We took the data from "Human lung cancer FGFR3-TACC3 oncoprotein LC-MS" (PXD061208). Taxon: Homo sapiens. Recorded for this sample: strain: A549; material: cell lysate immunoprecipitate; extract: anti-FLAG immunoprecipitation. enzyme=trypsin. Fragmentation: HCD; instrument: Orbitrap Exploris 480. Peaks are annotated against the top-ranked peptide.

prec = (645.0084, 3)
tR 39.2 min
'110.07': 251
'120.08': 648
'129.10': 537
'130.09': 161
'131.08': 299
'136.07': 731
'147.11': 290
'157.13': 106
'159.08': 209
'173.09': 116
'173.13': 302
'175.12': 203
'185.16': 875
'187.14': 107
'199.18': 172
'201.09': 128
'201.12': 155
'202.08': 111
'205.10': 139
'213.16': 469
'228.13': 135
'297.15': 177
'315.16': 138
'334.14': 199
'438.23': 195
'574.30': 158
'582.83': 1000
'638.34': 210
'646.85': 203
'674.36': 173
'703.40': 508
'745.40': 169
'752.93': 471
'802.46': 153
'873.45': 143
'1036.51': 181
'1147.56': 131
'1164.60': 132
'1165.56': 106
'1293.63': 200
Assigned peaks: 147.11: y1; 438.23: y4; 674.36: y6; 745.40: y7; 873.45: y8; 1036.51: y9; 1293.63: y11; 213.16: b2; 129.10: y1-18; 130.09: y1-17; 185.16: a2; 173.13: int. SI-28; 201.12: int. SI; 202.08: int. NS; 205.10: int. GF; 228.13: int. LN; 297.15: int. LNS-18; 315.16: int. LNS; 110.07: Imm-H; 120.08: Imm-F; 136.07: Imm-Y
Candidate: IVLNSIEQYQAHVSGFK (confidence 99%)
Calculated mass: 1932.0105 Da; Matched intensity: 57%; Bonds covered: 8 of 16; Protein's organism: Homo sapiens; Neutral mass: 1932.003 Da